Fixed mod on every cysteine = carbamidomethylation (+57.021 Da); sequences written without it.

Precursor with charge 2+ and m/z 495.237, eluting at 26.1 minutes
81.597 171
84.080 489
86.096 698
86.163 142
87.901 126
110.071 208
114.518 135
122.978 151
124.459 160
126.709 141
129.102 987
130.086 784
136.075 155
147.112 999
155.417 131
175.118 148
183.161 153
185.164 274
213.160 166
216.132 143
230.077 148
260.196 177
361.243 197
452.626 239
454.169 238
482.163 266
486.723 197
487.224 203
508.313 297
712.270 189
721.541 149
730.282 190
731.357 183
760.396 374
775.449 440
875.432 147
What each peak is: y_1 = 147.112 | y_2 = 260.196 | y_3 = 361.243 | y_4 = 508.313 | y_6 = 760.396 | y_7 = 875.432 | b_2 = 230.077 | b_4 = 482.163 | b_6 = 730.282 | y_1-H2O = 129.102 | y_1-NH3 = 130.086 | b_6-H2O = 712.270 | a_4 = 454.169 | parent-NH3++ = 486.723 | imm. K-NH3 = 84.080 | imm. L/I = 86.096 | imm. H = 110.071 | parent-NH3++ iso1 = 487.224
Top hit: NN(+0.98)DHFTLK (moderate, 80%); else N(+0.98)NDHFTLK (very weak, 20%)
Observed mass: 988.459 Da

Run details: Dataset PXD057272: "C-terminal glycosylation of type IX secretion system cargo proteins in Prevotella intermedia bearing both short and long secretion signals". The sample analysed here came from Prevotella intermedia ATCC 25611 = DSM 20706. Experimental condition: strain: ATCC 25611; medium: brain-heart infusion and tryptic soy broth with hemin, vitamin K and cysteine; time: 24 h growth. The sample was digested using trypsin. The mass spectrometer used for acquisition was Orbitrap Fusion Lumos.